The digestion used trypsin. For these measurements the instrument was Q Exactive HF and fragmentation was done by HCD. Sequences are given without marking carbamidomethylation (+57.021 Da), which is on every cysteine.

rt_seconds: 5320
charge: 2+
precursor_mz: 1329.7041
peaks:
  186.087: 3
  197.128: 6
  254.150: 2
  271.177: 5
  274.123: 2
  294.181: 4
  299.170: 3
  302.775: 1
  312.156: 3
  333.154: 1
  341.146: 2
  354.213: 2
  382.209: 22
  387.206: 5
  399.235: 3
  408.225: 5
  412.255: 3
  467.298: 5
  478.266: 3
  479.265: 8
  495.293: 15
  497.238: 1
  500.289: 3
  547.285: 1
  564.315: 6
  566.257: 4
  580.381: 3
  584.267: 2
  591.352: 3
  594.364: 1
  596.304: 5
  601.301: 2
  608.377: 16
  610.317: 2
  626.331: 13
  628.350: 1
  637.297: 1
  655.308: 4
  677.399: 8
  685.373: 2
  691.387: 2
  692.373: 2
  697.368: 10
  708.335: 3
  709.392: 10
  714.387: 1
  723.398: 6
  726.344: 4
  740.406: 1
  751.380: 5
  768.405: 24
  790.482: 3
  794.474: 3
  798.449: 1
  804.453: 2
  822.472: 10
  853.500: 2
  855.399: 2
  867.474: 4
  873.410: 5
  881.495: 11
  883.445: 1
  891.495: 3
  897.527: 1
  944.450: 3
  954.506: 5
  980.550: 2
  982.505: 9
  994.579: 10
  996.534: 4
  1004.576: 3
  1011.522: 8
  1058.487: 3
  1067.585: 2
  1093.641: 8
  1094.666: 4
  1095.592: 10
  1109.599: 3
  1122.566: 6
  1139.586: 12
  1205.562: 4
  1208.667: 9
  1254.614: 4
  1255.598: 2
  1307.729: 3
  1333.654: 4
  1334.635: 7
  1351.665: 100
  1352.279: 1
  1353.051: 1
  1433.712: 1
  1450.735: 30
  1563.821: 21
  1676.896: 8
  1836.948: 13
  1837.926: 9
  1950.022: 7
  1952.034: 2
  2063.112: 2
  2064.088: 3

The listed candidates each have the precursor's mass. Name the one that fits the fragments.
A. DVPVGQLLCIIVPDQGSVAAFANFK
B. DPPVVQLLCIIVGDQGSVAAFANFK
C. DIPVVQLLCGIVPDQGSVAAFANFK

DVPVGQLLCIIVPDQGSVAAFANFK, labeled A. The counts of b and y ions that match are 26 for A, 11 for B and 17 for C.

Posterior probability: 0.99
Assigned peaks:
- 294.18: y2
- 408.23: y3
- 479.27: y4
- 626.33: y5
- 697.37: y6
- 768.41: y7
- 867.47: y8
- 954.51: y9
- 1011.52: y10
- 1139.59: y11
- 1254.61: y12
- 1351.67: y13
- 1450.74: y14
- 1563.82: y15
- 1676.90: y16
- 1836.95: y17
- 1950.02: y18
- 2063.11: y19
- 312.16: b3
- 596.30: b6
- 709.39: b7
- 822.47: b8
- 982.51: b9
- 1095.59: b10
- 1208.67: b11
- 1307.73: b12
- 751.38: y7-NH3
- 1122.57: y11-NH3
- 1333.65: y13-H2O
- 1334.64: y13-NH3
- 1433.71: y14-NH3
- 794.47: a8
- 186.09: internal GQ
- 197.13: internal VP
- 254.15: internal PVG
- 274.12: internal LC
- 299.17: internal GQL
- 333.15: internal FAN
- 341.15: internal PDQ
- 382.21: internal PVGQ
- 387.21: internal LLC
- 412.26: internal GQLL
- 495.29: internal PVGQL
- 500.29: internal LLCI
- 584.27: internal PDQGSV
- 608.38: internal PVGQLL